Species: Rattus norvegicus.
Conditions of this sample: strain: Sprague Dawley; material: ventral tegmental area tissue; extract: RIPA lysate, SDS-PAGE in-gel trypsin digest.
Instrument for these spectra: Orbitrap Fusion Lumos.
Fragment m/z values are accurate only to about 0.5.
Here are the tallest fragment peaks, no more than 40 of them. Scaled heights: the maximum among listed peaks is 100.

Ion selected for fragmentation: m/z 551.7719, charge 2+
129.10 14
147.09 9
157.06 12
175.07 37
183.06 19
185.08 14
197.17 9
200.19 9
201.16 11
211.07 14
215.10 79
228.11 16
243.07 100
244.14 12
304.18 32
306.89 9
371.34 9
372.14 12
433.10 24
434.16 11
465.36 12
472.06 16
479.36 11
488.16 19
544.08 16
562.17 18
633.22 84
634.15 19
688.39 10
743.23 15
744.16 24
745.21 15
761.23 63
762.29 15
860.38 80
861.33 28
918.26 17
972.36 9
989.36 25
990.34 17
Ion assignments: none
Sequence: unassigned